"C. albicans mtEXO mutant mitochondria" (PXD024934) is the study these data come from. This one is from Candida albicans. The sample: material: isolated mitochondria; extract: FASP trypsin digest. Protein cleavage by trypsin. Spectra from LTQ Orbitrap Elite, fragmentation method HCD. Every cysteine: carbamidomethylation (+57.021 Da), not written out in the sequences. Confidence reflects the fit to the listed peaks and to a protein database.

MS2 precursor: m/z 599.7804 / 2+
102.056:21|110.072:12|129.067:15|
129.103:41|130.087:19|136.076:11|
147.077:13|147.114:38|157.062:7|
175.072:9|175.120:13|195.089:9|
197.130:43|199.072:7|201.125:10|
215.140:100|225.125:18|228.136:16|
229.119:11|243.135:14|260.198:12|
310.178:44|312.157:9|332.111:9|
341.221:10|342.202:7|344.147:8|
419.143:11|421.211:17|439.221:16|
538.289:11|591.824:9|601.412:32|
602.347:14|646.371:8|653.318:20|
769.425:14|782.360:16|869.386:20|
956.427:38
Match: ELSSEDVEYK - 99%
PTMs: none
Chemical formula: C51H79N11O22
Precursor mass error: +5.1 ppm
Intensity explained: 71%
Bonds covered: 8 of 9
Protein: Snl1p (SNL1, Q59NB3)
Residues: 137-146
Organism: Candida albicans
Identified fragments:
102.056:21 [a1]|110.072:12 [unknown]|129.067:15 [unknown]|
129.103:41 [y1-H2O]|130.087:19 [y1-NH3]|136.076:11 [imm(Y)]|
147.077:13 [int(SS-CO)]|147.114:38 [y1]|157.062:7 [int(SS-H2O)]|
175.072:9 [int(SS)]|175.120:13 [unknown]|195.089:9 [unknown]|
197.130:43 [unknown]|199.072:7 [unknown]|201.125:10 [int(LS)]|
215.140:100 [a2]|225.125:18 [b2-H2O]|228.136:16 [unknown]|
229.119:11 [int(VE)]|243.135:14 [b2]|260.198:12 [unknown]|
310.178:44 [y2]|312.157:9 [b3-H2O]|332.111:9 [int(SED)]|
341.221:10 [unknown]|342.202:7 [unknown]|344.147:8 [int(EDV)]|
419.143:11 [int(SSED)]|421.211:17 [y3-H2O]|439.221:16 [y3]|
538.289:11 [y4]|591.824:9 [unknown]|601.412:32 [unknown]|
602.347:14 [unknown]|646.371:8 [unknown]|653.318:20 [y5]|
769.425:14 [unknown]|782.360:16 [y6]|869.386:20 [y7]|
956.427:38 [y8]